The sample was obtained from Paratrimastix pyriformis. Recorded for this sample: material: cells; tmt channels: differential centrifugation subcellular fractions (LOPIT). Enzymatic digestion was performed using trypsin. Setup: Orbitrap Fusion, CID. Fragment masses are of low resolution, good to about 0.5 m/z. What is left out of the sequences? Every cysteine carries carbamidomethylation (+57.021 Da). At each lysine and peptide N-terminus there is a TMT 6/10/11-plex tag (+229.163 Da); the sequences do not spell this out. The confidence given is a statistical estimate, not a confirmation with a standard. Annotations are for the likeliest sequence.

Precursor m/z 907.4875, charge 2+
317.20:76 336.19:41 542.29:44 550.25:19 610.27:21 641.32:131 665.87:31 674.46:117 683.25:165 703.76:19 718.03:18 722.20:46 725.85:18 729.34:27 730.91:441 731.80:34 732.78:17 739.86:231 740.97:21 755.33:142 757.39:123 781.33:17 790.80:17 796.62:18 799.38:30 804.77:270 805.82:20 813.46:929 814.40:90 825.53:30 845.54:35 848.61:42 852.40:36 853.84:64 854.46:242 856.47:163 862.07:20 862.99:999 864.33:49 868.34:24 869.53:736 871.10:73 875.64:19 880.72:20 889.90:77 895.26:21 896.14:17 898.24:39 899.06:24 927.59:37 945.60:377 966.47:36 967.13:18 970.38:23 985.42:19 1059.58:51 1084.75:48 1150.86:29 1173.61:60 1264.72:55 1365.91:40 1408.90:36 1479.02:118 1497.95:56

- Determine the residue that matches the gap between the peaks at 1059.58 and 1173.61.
  Gap of 114.03 observed, consistent with residue mass 114.04 for asparagine (N).

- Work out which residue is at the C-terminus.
  Alanine, written A.

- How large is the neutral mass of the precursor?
  (m/z − 1.00728) × 2 = 1812.960 Da.

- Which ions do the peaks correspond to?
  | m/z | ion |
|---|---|
| 317.20 | b1 |
| 336.19 | y3 |
| 542.29 | b3 |
| 641.32 | b4 |
| 755.33 | b5 |
| 848.61 | y8 |
| 852.40 | b6-NH3 |
| 869.53 | b6 |
| 927.59 | y9-H2O |
| 945.60 | y9 |
| 966.47 | b7 |
| 1059.58 | y10 |
| 1173.61 | y11 |
| 1264.72 | b10 |
| 1479.02 | b12 |
| 1497.95 | y14 |

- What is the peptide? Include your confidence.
  SPQVNNPPSNTLFVA - 0.99

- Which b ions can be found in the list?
  b1, b3, b4, b5, b6, b7, b10 and b12.